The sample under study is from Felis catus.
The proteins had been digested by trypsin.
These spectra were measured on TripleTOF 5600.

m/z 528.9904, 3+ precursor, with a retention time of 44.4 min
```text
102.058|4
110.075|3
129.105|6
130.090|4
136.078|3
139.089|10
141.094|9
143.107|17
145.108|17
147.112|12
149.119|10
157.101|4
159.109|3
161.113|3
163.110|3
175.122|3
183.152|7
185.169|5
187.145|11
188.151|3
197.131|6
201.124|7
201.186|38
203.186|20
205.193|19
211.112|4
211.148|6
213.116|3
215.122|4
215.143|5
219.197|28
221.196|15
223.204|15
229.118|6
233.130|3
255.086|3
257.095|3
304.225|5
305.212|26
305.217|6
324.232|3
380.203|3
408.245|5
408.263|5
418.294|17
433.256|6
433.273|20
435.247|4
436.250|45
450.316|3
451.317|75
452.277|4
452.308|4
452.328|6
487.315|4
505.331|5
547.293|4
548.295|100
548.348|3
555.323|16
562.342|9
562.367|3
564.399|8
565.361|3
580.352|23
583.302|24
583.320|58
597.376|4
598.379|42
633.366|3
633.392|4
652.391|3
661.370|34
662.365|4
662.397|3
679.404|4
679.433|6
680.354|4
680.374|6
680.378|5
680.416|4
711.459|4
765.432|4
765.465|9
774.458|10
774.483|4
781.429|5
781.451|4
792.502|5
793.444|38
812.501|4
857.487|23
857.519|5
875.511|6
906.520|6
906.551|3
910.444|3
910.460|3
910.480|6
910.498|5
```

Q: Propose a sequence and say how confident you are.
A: (itraq8)-MFPLLVEK(itraq8), 99%

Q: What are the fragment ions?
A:
* 451.317 = y1
* 583.320 = b2
* 436.250 = b1
* 793.444 = b4
* 305.212 = tag ion
* 580.352 = y2
* 555.323 = a2
* 765.465 = a4
* 562.342 = y2-H2O
* 680.374 = b3
* 679.433 = y3
* 408.263 = a1
* 792.502 = y4
* 662.365 = b3-H2O
* 906.551 = b5
* 662.397 = y3-NH3
* 652.391 = a3